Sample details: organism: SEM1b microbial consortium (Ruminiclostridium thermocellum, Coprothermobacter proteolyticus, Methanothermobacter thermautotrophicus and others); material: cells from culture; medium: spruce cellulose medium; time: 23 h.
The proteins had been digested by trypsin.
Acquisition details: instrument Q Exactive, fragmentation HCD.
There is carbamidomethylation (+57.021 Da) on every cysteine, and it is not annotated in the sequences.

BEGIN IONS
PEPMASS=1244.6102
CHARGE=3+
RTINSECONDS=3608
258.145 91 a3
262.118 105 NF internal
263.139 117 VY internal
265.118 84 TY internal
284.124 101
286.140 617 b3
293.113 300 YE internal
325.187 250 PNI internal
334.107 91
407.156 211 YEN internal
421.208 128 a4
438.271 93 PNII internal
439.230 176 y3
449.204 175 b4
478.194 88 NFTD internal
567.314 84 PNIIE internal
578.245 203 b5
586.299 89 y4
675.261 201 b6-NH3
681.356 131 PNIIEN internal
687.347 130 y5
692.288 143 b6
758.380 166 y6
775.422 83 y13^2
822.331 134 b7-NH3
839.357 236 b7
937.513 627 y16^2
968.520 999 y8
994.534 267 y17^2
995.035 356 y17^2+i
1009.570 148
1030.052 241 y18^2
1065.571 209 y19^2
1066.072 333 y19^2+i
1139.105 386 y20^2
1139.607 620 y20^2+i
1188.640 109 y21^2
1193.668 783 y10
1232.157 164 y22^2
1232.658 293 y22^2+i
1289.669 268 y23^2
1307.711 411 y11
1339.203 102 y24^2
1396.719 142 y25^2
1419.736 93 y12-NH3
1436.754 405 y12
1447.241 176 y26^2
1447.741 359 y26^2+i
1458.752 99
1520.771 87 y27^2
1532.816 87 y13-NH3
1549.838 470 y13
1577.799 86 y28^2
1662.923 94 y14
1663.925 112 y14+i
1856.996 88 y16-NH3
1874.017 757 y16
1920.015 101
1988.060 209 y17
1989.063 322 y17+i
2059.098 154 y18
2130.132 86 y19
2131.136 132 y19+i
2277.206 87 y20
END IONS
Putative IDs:
1. ADVYENFTDVDSVFAANPNIIENPKPIATFTYR, 0.99
Mods: none; Monoisotopic mass: 3730.8155 Da; Backbone bonds with an ion: 25 of 32; Protein: Aspartokinase (Cthe_1375, A3DF78); Location: 212-244; Taxon: Acetivibrio thermocellus; Neutral mass: 3730.809 Da